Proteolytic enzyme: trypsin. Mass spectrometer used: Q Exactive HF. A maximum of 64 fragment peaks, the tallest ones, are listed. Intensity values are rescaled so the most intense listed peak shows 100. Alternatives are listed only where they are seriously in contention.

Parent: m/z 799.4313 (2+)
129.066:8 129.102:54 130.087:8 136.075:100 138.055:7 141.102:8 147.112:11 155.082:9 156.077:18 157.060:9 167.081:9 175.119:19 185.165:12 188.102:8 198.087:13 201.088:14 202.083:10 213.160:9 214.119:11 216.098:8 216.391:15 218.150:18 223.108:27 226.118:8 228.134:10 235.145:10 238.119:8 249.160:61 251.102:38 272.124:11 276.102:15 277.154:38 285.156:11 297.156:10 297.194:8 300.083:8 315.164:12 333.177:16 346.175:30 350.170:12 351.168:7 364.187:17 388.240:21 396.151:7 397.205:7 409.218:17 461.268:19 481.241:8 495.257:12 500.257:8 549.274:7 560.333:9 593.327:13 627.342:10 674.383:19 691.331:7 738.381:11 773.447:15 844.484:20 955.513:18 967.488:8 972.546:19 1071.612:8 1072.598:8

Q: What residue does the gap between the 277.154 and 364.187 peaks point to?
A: The residue matching the gap of 87.033 is serine (S), residue mass 87.032.

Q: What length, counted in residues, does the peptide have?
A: 14 residues.

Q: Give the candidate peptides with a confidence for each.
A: LYSYVQAVNVKDAK (confidence 0.99)

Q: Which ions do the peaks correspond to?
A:
y1 +K: 147.112
y2 +A: 218.150
y3 +D: 333.177
y4 +K: 461.268
y5 +V: 560.333
y6 +N: 674.383
y7 +V: 773.447
y8 +A: 844.484
y9 +Q: 972.546
y10 +V: 1071.612
b2 +LY: 277.154
b3 +S: 364.187
y1-H2O: 129.102
y1-NH3: 130.087
y3-H2O: 315.164
y9-NH3: 955.513
b3-H2O: 346.175
a2: 249.160
internal VN: 214.119
internal YS-CO: 223.108
internal VQ: 228.134
internal YS: 251.102
internal AVN: 285.156
internal SYV: 350.170
imm(Y): 136.075

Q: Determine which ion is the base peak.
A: The peak at m/z 136.075 is assigned to imm(Y), which represents the immonium ion of tyrosine.

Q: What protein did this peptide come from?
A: CN hydrolase domain-containing protein (IFM46972_00867, A0A8H3N6H4, Aspergillus udagawae), residues 446 to 459; the same sequence is also encoded elsewhere (other genes: 3).

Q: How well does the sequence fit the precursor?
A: The theoretical m/z is 799.4329, which gives an error of -1.9 ppm.